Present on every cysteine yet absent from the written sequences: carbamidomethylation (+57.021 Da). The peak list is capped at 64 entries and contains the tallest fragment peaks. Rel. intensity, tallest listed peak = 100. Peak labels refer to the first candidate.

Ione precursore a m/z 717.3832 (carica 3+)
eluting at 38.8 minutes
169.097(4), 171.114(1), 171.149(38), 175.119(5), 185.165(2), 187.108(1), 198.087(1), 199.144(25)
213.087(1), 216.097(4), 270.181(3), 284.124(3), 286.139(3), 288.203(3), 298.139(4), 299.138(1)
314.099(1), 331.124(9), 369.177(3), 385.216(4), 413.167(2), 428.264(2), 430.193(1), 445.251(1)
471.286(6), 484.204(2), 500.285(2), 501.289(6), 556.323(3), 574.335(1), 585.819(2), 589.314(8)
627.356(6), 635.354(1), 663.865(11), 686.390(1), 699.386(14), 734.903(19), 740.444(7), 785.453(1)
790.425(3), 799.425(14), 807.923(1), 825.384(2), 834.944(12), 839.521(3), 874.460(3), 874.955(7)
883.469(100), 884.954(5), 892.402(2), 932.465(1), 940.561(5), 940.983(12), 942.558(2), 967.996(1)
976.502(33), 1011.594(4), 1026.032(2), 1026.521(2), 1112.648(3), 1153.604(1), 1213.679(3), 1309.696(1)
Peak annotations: 175.119 y1 | 445.251 y5 | 686.390 y7 | 471.286 y9^2 | 585.819 y11^2 | 635.354 y12^2 | 663.865 y13^2 | 699.386 y14^2 | 734.903 y15^2 | 799.425 y16^2 | 834.944 y17^2 | 883.469 y18^2 | 940.983 y19^2 | 976.502 y20^2 | 1026.032 y21^2 | 199.144 b2 | 270.181 b3 | 1153.604 y11-17 | 1309.696 y13-17 | 790.425 y16-18^2 | 874.460 y18-18^2 | 874.955 y18-17^2 | 932.465 y19-17^2 | 967.996 y20-17^2 | 171.149 a2 | 169.097 PA internal | 171.114 VA internal | 213.087 DP internal | 284.124 ADP internal | 286.139 VAD internal | 298.139 PAE internal | 369.177 PAEA internal | 413.167 DPAE internal
Hits:
- VVADPAEAAGVNDRVQLAAAGR (confidence 99%)
Mods: none
Elemental formula: C90H152N30O31
Monoisotopic mass: 2149.1240 Da
Precursor mass error: +1.8 ppm
Explained intensity: 78%
Species: Frankia alni
Precursor neutral mass: 2149.128 Da
Residues whose order the peaks leave open: N12-D13, R14-V15, Q16-L17, A18-G21

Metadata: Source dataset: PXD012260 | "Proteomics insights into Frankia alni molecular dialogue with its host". Sample species: Frankia alni ACN14a. Recorded for this sample: strain: ACN14a. Enzymatic digestion was performed using trypsin. Run on Q Exactive.